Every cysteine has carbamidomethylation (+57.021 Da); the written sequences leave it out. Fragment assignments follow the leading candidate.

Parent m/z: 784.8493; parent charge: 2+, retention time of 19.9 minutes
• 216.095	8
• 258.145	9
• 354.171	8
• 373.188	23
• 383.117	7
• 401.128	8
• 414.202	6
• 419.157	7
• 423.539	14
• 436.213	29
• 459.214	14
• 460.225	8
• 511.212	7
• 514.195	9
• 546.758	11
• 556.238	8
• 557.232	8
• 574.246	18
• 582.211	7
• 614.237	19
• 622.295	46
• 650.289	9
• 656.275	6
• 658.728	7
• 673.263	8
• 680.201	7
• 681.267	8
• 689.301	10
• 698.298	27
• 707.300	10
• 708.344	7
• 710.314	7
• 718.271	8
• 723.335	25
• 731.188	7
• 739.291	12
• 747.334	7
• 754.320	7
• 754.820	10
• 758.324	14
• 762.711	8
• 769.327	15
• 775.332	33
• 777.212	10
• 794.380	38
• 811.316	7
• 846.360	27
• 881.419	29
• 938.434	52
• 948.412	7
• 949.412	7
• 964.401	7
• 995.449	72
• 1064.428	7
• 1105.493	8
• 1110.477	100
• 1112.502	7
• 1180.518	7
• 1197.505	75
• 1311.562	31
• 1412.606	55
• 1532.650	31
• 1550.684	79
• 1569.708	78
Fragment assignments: y4 at 436.213, y5 +W at 622.295, y6 +T at 723.335, y7 +A at 794.380, y8 +S at 881.419, y9 +G at 938.434, y10 +G at 995.449, y11 +D at 1110.477, y12 +S at 1197.505, y13 +N at 1311.562, y13++ at 656.275, y14 +T at 1412.606, b3 +GVT at 258.145, b5 +NS at 459.214, b6 +D at 574.246, b9 +GGS at 775.332, b10 +A at 846.360, y14-NH3++ at 698.298, y15-H2O++ at 747.334, b4-H2O at 354.171, b6-H2O at 556.238, b7-NH3 at 614.237
Match: GVTNSDGGSATWSSSR - confident, 99%
Calculated mass: 1567.6863 Da
Mass error: -1.4 ppm
Share of listed intensity explained: 58%
Bonds covered: 11 of 15
Protein's organism: Caulobacter vibrioides
Observed mass: 1567.684 Da

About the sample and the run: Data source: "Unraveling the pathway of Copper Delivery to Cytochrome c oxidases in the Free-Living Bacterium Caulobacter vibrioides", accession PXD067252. organism=Caulobacter vibrioides NA1000. Cleaved with trypsin. The data come from timsTOF Pro.